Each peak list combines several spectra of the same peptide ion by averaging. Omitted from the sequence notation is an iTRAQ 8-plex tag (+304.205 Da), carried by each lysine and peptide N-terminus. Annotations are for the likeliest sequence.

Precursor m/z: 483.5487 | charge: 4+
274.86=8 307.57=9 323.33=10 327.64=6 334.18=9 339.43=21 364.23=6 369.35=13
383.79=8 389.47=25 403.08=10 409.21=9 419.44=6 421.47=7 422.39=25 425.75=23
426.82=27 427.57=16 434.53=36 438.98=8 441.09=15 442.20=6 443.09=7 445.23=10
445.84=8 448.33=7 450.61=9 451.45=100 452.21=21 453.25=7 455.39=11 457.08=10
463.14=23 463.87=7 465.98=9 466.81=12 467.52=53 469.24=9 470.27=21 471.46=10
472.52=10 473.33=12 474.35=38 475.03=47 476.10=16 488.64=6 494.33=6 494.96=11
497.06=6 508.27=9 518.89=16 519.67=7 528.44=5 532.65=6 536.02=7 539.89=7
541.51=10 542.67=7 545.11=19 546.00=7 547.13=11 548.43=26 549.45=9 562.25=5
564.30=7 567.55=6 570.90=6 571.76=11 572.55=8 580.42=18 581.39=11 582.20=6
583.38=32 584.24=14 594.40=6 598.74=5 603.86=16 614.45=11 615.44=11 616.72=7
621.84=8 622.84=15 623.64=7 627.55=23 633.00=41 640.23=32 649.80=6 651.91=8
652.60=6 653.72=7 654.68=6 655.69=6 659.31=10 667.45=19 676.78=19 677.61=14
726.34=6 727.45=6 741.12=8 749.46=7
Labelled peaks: 451.45 [y1]; 541.51 [y6 2+]; 580.42 [y2]; 583.38 [b4 2+]; 633.00 [b5 2+]; 667.45 [y3]
Call: KLWEVSEK
Posterior probability: 0.99
Modifications: only the fixed ones
Matched intensity: 16%
Backbone bonds with an ion: 5 of 7
Organism: Arabidopsis thaliana

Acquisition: The biological source of the sample is Arabidopsis thaliana. Fragmentation was done with CID. MS2 resolution: low (0.5 m/z tolerance).